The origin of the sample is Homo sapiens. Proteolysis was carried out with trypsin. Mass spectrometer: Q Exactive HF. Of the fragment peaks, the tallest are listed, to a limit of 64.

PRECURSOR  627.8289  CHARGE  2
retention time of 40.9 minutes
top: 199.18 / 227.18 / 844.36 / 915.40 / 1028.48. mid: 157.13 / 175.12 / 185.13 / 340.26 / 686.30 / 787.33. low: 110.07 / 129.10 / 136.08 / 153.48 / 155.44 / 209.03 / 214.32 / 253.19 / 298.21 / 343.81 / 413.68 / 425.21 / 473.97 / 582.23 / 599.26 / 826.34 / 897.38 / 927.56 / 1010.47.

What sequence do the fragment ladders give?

A neutral mass of 1253.643 Da follows from the precursor at m/z 627.8289 with charge 2+.

y ladder, starting at 19.018 for water plus a proton, read from the C-terminus:
y1 175.12: +156.10 = R
y3 425.21: +250.09 = a gap that fits S + Y (order open)
y 599.26: +174.05 = maybe S + S
y 686.30: +87.04 = S
y 787.33: +101.03 = T
y 844.36: +57.03 = G
y 915.40: +71.04 = A
y 1028.48: +113.08 = L/I
MH+ - last y ion: 226.17 = maybe L/I + L/I

b series, N-terminal residue first, counted from a proton (1.007):
b2 227.18: +226.17 = maybe L/I + L/I
b3 340.26: +113.08 = L/I

So far the sequence reads <226.17>LAGTS<174.05><250.09>R, with masses in place of the unread parts. Read L as L or I.

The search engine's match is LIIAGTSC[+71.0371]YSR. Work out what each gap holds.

Gap 226.17 -> LI (226.168)
Gap 174.05 -> C[+71.0371] (174.046)
Gap 250.09 -> YS (250.095)
The peptide's calculated mass is 1253.644 Da.

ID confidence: 0.90
Ion assignments: 136.08 (Imm-Y), 157.13 (int(IA-CO)), 175.12 (y1), 185.13 (int(IA)), 199.18 (a2), 227.18 (b2), 298.21 (int(IIA)), 340.26 (b3), 413.68 (y7-H2O(2+)), 425.21 (y3), 582.23 (y4-NH3), 599.26 (y4), 686.30 (y5), 787.33 (y6), 826.34 (y7-H2O), 844.36 (y7), 897.38 (y8-H2O), 915.40 (y8), 1010.47 (y9-H2O), 1028.48 (y9)